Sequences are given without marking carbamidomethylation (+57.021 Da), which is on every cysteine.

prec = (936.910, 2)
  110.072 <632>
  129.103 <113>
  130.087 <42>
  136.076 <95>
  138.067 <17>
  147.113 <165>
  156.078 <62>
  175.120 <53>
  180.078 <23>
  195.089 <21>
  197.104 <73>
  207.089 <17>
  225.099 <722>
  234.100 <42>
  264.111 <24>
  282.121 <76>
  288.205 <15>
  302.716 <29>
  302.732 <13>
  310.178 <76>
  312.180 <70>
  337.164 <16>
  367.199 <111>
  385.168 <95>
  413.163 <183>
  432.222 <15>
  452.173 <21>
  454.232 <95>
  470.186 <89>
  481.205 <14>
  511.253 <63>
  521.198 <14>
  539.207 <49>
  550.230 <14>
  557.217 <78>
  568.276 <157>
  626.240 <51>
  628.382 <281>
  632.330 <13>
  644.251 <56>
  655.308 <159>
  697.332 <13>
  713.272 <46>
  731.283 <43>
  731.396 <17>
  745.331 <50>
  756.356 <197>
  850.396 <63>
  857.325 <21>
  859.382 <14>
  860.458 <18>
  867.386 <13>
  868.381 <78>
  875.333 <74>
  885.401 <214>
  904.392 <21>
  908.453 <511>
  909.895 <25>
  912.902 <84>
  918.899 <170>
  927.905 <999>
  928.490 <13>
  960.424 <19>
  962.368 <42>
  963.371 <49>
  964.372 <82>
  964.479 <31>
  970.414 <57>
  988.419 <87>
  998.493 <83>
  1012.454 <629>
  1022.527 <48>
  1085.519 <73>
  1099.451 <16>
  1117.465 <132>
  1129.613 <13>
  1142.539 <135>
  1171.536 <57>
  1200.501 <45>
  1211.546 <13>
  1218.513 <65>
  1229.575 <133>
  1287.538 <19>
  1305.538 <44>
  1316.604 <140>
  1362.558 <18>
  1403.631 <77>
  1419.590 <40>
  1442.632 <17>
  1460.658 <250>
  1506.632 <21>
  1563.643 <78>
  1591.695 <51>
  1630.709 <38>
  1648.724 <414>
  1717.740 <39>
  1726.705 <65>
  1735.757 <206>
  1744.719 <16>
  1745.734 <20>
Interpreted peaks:
110.072 H immonium
129.103 y(1)-H2O
130.087 y(1)-NH3
136.076 Y immonium
147.113 y(1)
197.104 a(2)
207.089 b(2)-H2O
225.099 b(2)
264.111 b(3)-H2O
282.121 b(3)
310.178 y(2)
367.199 y(3)
385.168 a(4)
413.163 b(4)
452.173 b(5)-H2O
454.232 y(4)
470.186 b(5)
511.253 y(5)
539.207 b(6)-H2O
550.230 b(12)-H2O^2
557.217 b(6)
568.276 y(6)
626.240 b(7)-H2O
644.251 b(7)
655.308 y(7)
713.272 b(8)-H2O
731.283 b(8)
756.356 y(8)
857.325 b(10)-H2O
859.382 y(19)-H2O^2
867.386 y(9)-H2O
868.381 y(19)^2
875.333 b(10)
885.401 y(9)
927.905 parent-H2O^2
960.424 a(11)
970.414 b(11)-H2O
988.419 b(11)
998.493 y(10)
1085.519 y(11)
1099.451 b(12)-H2O
1117.465 b(12)
1142.539 y(12)
1200.501 b(13)-H2O
1218.513 b(13)
1229.575 y(13)
1287.538 b(14)-H2O
1305.538 b(14)
1316.604 y(14)
1362.558 b(15)
1403.631 y(15)
1419.590 b(16)
1460.658 y(16)
1506.632 b(17)
1563.643 b(18)
1591.695 y(17)
1630.709 y(18)-H2O
1648.724 y(18)
1717.740 y(19)-H2O
1726.705 b(19)
1735.757 y(19)
Proposed peptides:
1) HSGMGSSSGSIQ[Deamidated]TSGGSGYK, 0.99
PTMs: deamidation on Q12
Bond coverage: 19 of 19
Protein: Keratin, type II cytoskeletal 2 oral (KRT76, Q01546)
Taxon: Homo sapiens
Neutral mass: 1871.805 Da

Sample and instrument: The sample derives from Homo sapiens. Sample conditions: material: saliva; clinical group: healthy; fraction: 7. Acquired with HCD fragmentation.